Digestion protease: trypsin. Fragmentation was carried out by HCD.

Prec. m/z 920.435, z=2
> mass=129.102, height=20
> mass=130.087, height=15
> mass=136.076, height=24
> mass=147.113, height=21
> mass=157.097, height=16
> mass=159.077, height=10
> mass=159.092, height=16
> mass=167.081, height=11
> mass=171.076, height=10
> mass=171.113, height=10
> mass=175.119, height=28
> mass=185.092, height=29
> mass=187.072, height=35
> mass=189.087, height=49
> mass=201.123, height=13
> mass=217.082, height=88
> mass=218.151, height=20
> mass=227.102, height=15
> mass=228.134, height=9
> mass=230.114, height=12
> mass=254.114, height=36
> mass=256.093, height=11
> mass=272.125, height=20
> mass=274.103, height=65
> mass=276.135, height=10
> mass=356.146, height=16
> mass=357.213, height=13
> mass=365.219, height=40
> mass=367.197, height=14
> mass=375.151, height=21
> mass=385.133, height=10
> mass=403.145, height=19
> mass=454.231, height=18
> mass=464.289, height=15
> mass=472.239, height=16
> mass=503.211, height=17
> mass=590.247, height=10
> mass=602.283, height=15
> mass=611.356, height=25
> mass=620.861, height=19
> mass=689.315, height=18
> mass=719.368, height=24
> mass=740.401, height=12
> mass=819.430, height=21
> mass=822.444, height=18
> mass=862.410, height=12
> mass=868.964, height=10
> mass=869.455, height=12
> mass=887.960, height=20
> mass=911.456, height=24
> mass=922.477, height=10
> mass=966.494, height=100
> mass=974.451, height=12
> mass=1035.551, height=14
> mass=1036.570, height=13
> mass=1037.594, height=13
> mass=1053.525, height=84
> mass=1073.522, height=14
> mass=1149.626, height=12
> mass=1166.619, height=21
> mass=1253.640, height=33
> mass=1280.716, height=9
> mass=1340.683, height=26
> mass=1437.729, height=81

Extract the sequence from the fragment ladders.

Precursor neutral mass is 1838.855 Da (m/z 920.435, charge state 2+).

y ions, from the C-terminus, starting at water plus a proton (19.018):
y1 147.113: +128.095 = K
y2 218.151: +71.038 = A
y3 365.219: +147.068 = F
y4 464.289: +99.070 = V
y5 611.356: +147.067 = F
y6 740.401: +129.045 = E
y8 966.494: +226.093 = a gap that could be E + P
y9 1053.525: +87.031 = S
y10 1166.619: +113.094 = L/I
y11 1253.640: +87.021 = S
y12 1340.683: +87.043 = S
y13 1437.729: +97.046 = P
Delta mass, final y ion to intact peptide (MH+): 402.13 = an unread stretch

Stepping through the b ions from the N-terminus, beginning from a proton (1.007):
b2 217.082: +216.075 = a gap that could be D + T, or E + S
b3 274.103: +57.021 = G
b4 403.145: +129.042 = E

These singly charged ions give only part of the sequence: [gap 216.075]GEPSSLS[gap 226.093]EFVFAK. Each L may be isoleucine.

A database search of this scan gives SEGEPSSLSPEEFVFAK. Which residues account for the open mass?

SE accounts for the 216.075 gap (calc. 216.075).
PE accounts for the 226.093 gap (calc. 226.095).
Its calculated mass is 1838.857 Da, and the precursor gives 1838.855.

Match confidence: confident
Ions assigned: 966.49 is y8, 217.08 is b2, 1053.53 is y9, 1437.73 is y13, 274.10 is b3, 189.09 is a2, 365.22 is y3, 254.11 is int. PSS-H2O, 187.07 is int. EG, 1253.64 is y11, 185.09 is int. PS, 1340.68 is y12, 611.36 is y5, 719.37 is y13^2, 1166.62 is y10, 375.15 is a4, 147.11 is y1, 129.10 is y1-H2O, 272.13 is int. PSS, 218.15 is y2, 403.15 is b4, 503.21 is int. PEEF, 472.24 is int. PSSLS, 356.15 is int. PEE, 157.10 is int. PS-CO, 602.28 is int. PEEFV, 464.29 is y4, 130.09 is y1-NH3, 227.10 is int. EP, 201.12 is y2-NH3, 740.40 is y6, 167.08 is int. PS-H2O, 256.09 is b3-H2O, 159.08 is int. EG-CO, 385.13 is b4-H2O